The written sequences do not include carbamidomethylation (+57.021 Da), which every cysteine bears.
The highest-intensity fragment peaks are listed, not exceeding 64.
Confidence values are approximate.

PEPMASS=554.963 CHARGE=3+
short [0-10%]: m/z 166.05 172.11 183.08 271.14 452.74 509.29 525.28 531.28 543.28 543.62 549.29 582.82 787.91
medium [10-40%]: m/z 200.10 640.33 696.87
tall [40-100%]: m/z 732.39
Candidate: AQAIDFINRCSVLR
Match confidence: 90%
Mods: only the fixed ones
Molecular formula: C71H119N23O21S
Theoretical neutral mass: 1661.8672 Da
Precursor neutral mass: 1661.867 Da
Stretches of unproven order: N8-R14
Interpreted peaks: 172.11 -> a2, 183.08 -> b2-NH3, 200.10 -> b2, 271.14 -> b3, 452.74 -> y7²⁺, 509.29 -> y8²⁺, 531.28 -> y13³⁺, 549.29 -> prec-NH3³⁺, 582.82 -> y9²⁺, 640.33 -> y10²⁺, 696.87 -> y11²⁺, 732.39 -> y12²⁺, 787.91 -> y13-NH3²⁺

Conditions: Sample conditions: run type: standard. Fragmentation: HCD. Material: synthetic peptides.